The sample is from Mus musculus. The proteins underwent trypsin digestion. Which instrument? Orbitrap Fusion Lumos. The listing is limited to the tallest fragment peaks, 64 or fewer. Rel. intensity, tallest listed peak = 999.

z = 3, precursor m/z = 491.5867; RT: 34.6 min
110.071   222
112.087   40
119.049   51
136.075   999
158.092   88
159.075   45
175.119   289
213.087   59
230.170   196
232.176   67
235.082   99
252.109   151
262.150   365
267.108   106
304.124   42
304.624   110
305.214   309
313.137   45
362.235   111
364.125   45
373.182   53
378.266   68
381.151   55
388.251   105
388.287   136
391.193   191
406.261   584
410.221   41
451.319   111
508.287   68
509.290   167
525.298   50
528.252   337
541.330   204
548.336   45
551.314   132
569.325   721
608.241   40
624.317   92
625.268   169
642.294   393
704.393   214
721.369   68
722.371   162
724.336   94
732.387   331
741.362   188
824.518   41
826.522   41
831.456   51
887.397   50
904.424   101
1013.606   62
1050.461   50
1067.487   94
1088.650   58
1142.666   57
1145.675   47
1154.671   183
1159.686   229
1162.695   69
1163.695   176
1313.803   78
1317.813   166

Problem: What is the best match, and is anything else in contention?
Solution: (tmtpro)-TYYVNHESR (firm)

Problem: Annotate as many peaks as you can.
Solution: 175.12 = y1 | 262.15 = y2 | 391.19 = y3 | 528.25 = y4 | 642.29 = y5 | 741.36 = y6 | 904.42 = y7 | 1067.49 = y8 | 406.26 = b1 | 569.33 = b2 | 732.39 = b3 | 831.46 = b4 | 158.09 = y1-NH3 | 373.18 = y3-H2O | 625.27 = y5-NH3 | 313.14 = y5-NH3++ | 724.34 = y6-NH3 | 887.40 = y7-NH3 | 1050.46 = y8-NH3 | 551.31 = b2-H2O | 378.27 = a1 | 541.33 = a2 | 704.39 = a3 | 252.11 = internal NH | 267.11 = internal HE | 381.15 = internal NHE | 110.07 = imm. H | 112.09 = imm. R-NH3 | 136.08 = imm. Y | 305.21 = intact tag

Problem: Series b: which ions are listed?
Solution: b1, b2, b3 and b4.

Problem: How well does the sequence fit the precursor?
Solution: With a calculated m/z of 491.5866, the error comes to +0.2 ppm.